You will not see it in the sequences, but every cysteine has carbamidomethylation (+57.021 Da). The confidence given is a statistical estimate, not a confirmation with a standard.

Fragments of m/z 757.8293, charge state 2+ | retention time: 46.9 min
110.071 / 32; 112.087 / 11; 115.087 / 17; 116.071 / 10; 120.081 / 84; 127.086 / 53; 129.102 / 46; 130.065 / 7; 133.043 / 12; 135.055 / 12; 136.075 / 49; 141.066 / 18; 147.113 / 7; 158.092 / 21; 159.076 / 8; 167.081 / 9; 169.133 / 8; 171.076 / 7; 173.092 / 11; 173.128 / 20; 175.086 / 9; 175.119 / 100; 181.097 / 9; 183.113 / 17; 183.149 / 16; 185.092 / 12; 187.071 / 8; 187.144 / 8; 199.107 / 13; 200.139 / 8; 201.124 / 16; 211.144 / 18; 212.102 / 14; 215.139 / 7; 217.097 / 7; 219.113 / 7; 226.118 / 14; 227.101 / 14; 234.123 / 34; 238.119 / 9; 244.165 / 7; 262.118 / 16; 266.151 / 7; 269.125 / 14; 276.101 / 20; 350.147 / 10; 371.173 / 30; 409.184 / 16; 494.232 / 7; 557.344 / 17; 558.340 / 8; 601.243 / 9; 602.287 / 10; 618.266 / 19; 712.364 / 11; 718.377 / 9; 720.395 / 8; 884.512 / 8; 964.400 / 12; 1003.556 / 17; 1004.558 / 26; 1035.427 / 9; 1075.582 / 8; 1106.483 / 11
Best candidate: NFFAASCVPCADR (near certain, 99%)
Elemental formula: C64H95N19O20S2
Calculated monoisotopic mass: 1513.6442 Da
Matched intensity: 32%
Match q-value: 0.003
From protein: Serotransferrin (LOC102544452, A0ABM5CQ71)
Protein positions: 170-182
Cleavage: one end was not made by the enzyme
Residues the ladder does not order: N1-F2, S6-V8, P9-D12
Peak annotations:
110.071 / 32 <?>; 112.087 / 11 <immonium R-17>; 115.087 / 17 <?>; 116.071 / 10 <?>; 120.081 / 84 <immonium F>; 127.086 / 53 <?>; 129.102 / 46 <?>; 130.065 / 7 <?>; 133.043 / 12 <immonium C(cam)>; 135.055 / 12 <?>; 136.075 / 49 <?>; 141.066 / 18 <?>; 147.113 / 7 <?>; 158.092 / 21 <y1-17>; 159.076 / 8 <?>; 167.081 / 9 <?>; 169.133 / 8 <?>; 171.076 / 7 <?>; 173.092 / 11 <?>; 173.128 / 20 <?>; 175.086 / 9 <?>; 175.119 / 100 <y1>; 181.097 / 9 <?>; 183.113 / 17 <?>; 183.149 / 16 <?>; 185.092 / 12 <?>; 187.071 / 8 <?>; 187.144 / 8 <?>; 199.107 / 13 <?>; 200.139 / 8 <?>; 201.124 / 16 <?>; 211.144 / 18 <?>; 212.102 / 14 <?>; 215.139 / 7 <?>; 217.097 / 7 <?>; 219.113 / 7 <?>; 226.118 / 14 <?>; 227.101 / 14 <?>; 234.123 / 34 <a2>; 238.119 / 9 <?>; 244.165 / 7 <?>; 262.118 / 16 <b2>; 266.151 / 7 <?>; 269.125 / 14 <?>; 276.101 / 20 <?>; 350.147 / 10 <?>; 371.173 / 30 <?>; 409.184 / 16 <b3>; 494.232 / 7 <?>; 557.344 / 17 <?>; 558.340 / 8 <?>; 601.243 / 9 <y5-17>; 602.287 / 10 <?>; 618.266 / 19 <y5>; 712.364 / 11 <?>; 718.377 / 9 <?>; 720.395 / 8 <?>; 884.512 / 8 <?>; 964.400 / 12 <y8>; 1003.556 / 17 <?>; 1004.558 / 26 <?>; 1035.427 / 9 <y9>; 1075.582 / 8 <?>; 1106.483 / 11 <y10>

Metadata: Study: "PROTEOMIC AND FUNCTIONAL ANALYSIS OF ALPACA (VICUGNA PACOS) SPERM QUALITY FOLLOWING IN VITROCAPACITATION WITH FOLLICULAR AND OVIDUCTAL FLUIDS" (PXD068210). The sample was sourced from Vicugna pacos. The study asks how follicular fluid and oviductal fluid from the peri-ovulatory female tract shape alpaca sperm capacitation. Pooled sperm were incubated in Fert-TALP alone or with 20% follicular or oviductal fluid, and sperm function and proteomes were compared. The fluids themselves were also profiled. The runs here are duplicate injections of pooled follicular fluid. Fluids centrifuged and filtered; 20 µg protein run into 10% SDS-PAGE, Coomassie stained, lane excised, reduced, alkylated, trypsin in-gel digested, Zip-Tip C18 desalted; nanoLC (EASY-nLC 1000) on Q Exactive, data-dependent MS/MS. Recorded for this sample: material: follicular fluid; time: preovulatory (7-9 mm follicles). The proteins were cleaved with trypsin. Instrument: Q Exactive; fragmentation: HCD.